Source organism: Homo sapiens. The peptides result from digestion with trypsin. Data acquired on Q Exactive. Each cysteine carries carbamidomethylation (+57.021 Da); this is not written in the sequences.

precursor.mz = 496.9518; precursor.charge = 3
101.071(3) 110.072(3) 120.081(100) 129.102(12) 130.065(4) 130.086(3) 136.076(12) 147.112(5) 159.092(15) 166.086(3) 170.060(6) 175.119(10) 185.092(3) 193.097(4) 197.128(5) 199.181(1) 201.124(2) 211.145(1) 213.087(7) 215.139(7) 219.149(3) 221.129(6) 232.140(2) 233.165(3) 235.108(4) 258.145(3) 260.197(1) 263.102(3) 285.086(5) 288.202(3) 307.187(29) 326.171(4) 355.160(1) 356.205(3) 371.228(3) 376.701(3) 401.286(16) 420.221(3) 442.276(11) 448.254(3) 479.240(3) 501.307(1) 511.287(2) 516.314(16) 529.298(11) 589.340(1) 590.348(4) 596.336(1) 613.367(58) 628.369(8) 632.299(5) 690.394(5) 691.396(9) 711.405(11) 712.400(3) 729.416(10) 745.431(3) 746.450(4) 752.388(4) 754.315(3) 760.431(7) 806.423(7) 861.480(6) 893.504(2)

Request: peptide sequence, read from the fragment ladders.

Precursor at m/z 496.9518 and 3+, hence neutral mass 1487.834 Da.

y ladder from the C-terminus, baseline water + proton = 19.018:
y1 175.119: +156.101 = R
y2 288.202: +113.083 = L/I
y3 401.286: +113.084 = L/I
y4 516.314: +115.028 = D
y5 613.367: +97.053 = P
y6 760.431: +147.064 = F
y7 861.480: +101.049 = T
Step from the final y ion to the whole peptide (MH+): 627.36 = a stretch of undetermined residues

We read the b series from the N-terminus, starting from a proton (1.007):
b2 258.145: +257.138 = a gap, perhaps E + K, or R + T
b3 371.228: +113.083 = L/I
b5 529.298: +158.070 = a gap, perhaps A + S, or G + T
b6 628.369: +99.071 = V
b7 729.416: +101.047 = T

Putting the steps together: [257.138]L[158.070]VTFPDLLR. This is not a full sequence. L stands for leucine or isoleucine, which have the same mass.

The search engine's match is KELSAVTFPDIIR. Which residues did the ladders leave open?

KE accounts for the 257.138 gap (calc. 257.138).
SA accounts for the 158.070 gap (calc. 158.069).
The peptide's calculated mass is 1487.835 Da.

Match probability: 99%
Matched peaks: 120.081 immonium F, 175.119 y1, 185.092 internal PD-CO, 201.124 internal LS, 213.087 internal PD, 258.145 b2, 288.202 y2, 307.187 y5(2+), 326.171 internal PDI, 356.205 b7-H2O(2+), 371.228 b3, 401.286 y3, 511.287 b5-H2O, 516.314 y4, 529.298 b5, 596.336 y5-NH3, 613.367 y5, 628.369 b6, 711.405 b7-H2O, 729.416 b7, 760.431 y6, 861.480 y7